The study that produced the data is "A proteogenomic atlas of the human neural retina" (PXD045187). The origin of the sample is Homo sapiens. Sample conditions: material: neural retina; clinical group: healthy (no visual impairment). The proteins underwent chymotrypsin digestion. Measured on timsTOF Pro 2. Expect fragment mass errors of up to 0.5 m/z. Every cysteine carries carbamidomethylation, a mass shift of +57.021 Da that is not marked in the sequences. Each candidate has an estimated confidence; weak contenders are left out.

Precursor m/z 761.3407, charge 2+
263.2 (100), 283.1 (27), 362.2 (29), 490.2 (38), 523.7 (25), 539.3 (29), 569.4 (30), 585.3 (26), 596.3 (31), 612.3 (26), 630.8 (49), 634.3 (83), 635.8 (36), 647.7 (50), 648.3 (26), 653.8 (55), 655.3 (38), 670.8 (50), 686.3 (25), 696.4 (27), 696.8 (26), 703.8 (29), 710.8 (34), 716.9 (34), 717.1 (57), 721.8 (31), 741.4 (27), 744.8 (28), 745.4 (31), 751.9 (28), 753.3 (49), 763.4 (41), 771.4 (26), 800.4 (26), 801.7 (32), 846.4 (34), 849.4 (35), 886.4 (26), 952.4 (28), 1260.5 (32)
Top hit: TNHHFYDESKPF
Estimated confidence: almost certain, 99%
Mods: none
Formula: C70H92N18O21
Calculated monoisotopic mass: 1520.6684 Da
Precursor error: -1.0 ppm
Protein: Glucosidase 2 subunit beta (PRKCSH, P14314)
Protein's organism: Homo sapiens
Ions assigned: y2 = 263.2 | b4 = 490.2 | y9++ = 585.3 | y10++ = 653.8 | y11++ = 710.8 | b6 = 800.4